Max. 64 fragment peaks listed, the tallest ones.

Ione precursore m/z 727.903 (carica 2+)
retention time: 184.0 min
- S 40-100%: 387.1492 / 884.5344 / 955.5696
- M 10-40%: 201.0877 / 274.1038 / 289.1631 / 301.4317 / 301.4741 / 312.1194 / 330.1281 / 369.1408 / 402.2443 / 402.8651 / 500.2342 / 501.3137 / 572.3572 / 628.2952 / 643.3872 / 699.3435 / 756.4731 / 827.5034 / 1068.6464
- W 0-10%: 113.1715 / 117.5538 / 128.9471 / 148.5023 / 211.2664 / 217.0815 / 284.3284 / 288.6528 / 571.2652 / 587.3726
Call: [Acetyl]-ASEGLAGALAAVLGGR (99%)
Modified residues: acetylation on the N-terminus
Chemical formula: C62H107N19O21
Calculated mass: 1453.7889 Da
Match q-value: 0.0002
Measured neutral mass: 1453.791 Da
Residues the ladder does not order: A1-S2, G14-R16
Assignments:
y3	289.1631
y4	402.2443
y5	501.3137
y6	572.3572
y7	643.3872
y8	756.4731
y9	827.5034
y10	884.5344
y11	955.5696
y12	1068.6464
b2	201.0877
b3	330.1281
b4	387.1492
b5	500.2342
b6	571.2652
b7	628.2952
b8	699.3435
b3-18	312.1194
b4-18	369.1408
internal SE	217.0815
internal SEG	274.1038

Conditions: The sample was taken from Sus scrofa domesticus. The protein sample was treated with trypsin for digestion. Spectra from Q Exactive HF, fragmentation method HCD.